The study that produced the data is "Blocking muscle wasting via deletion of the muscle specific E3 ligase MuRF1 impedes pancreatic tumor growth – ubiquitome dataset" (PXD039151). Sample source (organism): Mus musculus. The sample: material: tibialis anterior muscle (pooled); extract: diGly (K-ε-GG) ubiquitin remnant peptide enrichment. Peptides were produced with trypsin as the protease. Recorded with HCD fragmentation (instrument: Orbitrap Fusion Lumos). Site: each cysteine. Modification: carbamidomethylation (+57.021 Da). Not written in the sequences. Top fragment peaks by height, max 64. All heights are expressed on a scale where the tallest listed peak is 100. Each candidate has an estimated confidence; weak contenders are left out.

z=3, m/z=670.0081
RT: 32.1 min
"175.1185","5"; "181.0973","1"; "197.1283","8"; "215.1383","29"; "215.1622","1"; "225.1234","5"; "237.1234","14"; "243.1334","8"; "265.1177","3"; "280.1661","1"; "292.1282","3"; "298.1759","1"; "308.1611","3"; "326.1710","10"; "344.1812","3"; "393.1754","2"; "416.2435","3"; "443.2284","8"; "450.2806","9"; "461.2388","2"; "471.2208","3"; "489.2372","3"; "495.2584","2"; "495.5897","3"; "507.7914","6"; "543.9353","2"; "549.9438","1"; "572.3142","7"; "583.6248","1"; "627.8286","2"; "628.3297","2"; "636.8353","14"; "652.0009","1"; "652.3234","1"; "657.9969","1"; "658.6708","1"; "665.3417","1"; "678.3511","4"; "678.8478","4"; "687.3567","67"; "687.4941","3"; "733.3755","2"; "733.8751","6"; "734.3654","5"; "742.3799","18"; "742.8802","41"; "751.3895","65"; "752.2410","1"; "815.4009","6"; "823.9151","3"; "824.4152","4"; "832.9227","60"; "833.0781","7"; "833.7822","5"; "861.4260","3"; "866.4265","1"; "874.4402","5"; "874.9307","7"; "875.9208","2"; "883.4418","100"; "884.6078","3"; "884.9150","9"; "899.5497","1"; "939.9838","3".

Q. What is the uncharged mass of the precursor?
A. That works out to 2007.002 Da: (m/z − 1.00728) × 3.

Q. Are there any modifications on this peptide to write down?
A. Yes, namely a diglycine remnant of ubiquitin on K11.

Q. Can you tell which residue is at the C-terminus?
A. R, arginine.

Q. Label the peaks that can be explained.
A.
y1+ +R	175.12
y6+	899.55
y6++	450.28
y7++ +D	507.79
y8++ +E	572.31
y9++ +E	636.84
y10++ +T	687.36
y11++ +Q	751.39
y12++ +Y	832.92
y13++ +T	883.44
y14++ +L	939.98
b2+ +EL	243.13
b3+ +T	344.18
y9-H2O++	627.83
y10-H2O++	678.35
y10-NH3++	678.85
y11-H2O++	742.38
y11-NH3++	742.88
y12-H2O++	823.92
y13-H2O++	874.44
y13-NH3++	874.93
b2-H2O+	225.12
b3-H2O+	326.17
b4-H2O+	489.24
a2+	215.14
internal-TY-CO	237.12
internal-TY	265.12
internal-YQ	292.13
internal-TYQ	393.18
y9-H2O++ 13C	628.33
y12-H2O++ 13C	824.42

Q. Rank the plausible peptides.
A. {"ELTYQTEEDRK[GG]NVLR": "99%"}

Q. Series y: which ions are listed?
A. y1, y6, y7, y8, y9, y10, y11, y12, y13 and y14.

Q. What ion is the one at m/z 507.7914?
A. m/z 507.7914: y7++, the last 7 residues (DRKNVLR), charge 2+.

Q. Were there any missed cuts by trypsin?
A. Missed sites: 1, after R10.